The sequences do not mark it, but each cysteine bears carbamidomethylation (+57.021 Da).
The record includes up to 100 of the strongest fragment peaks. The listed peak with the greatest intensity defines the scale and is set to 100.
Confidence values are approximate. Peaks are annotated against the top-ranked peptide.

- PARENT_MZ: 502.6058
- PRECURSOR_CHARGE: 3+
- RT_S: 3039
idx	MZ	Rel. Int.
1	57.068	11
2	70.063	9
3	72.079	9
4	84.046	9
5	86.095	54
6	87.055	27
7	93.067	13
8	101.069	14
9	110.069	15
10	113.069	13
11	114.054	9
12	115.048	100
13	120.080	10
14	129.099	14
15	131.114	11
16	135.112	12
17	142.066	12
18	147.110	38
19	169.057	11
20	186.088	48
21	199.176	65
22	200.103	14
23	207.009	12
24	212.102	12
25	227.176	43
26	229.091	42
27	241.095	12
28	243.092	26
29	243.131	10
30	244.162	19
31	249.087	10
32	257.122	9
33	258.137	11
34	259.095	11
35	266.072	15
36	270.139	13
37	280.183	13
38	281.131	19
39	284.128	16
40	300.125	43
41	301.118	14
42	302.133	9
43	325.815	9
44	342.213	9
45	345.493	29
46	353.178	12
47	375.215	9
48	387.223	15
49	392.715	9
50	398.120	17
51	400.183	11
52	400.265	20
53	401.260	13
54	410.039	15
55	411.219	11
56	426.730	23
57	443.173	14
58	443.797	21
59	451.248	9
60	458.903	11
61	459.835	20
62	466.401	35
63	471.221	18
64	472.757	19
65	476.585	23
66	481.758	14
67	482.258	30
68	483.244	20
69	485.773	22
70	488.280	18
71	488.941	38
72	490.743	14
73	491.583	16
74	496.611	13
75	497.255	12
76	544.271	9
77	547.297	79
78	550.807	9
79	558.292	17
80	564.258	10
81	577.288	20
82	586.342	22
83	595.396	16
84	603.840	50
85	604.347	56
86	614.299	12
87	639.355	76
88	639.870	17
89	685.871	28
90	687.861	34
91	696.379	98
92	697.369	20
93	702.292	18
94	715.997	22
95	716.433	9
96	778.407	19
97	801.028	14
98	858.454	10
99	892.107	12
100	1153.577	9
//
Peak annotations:
m/z 147.110: y1
m/z 244.162: y2
m/z 400.265: y3
m/z 586.342: y4
m/z 426.730: y6++
m/z 547.297: y8++
m/z 603.840: y9++
m/z 639.355: y10++
m/z 696.379: y11++
m/z 115.048: b1
m/z 229.091: b2
m/z 300.125: b3
m/z 697.369: y5-H2O
m/z 481.758: y7-H2O++
m/z 687.861: y11-NH3++
m/z 87.055: a1
m/z 70.063: Imm-P
m/z 86.095: Imm-L/I
m/z 110.069: Imm-H
m/z 604.347: y9++ isotope
Putative peptide: [+43.0058]-ANALIQHEWRPK
Assignment confidence: 90%
Theoretical neutral mass: 1504.7899 Da; Explained intensity: 39%; Source protein: Mitochondrial outer membrane protein porin of 34 kDa (L484_001516, W9QZM5); Location: 237-248; Measured neutral mass: 1504.796 Da; Order not shown by the fragments: I5-Q6, H7-E8

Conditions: Species sampled: Morus alba. Sample conditions: material: suspension culture cells; extract: total protein, phenol extraction, tryptic digest; treatment: control (unelicited); time: 72 h. Digest: trypsin. MS/MS on 6550 iFunnel Q-TOF LC/MS, fragmentation by CID.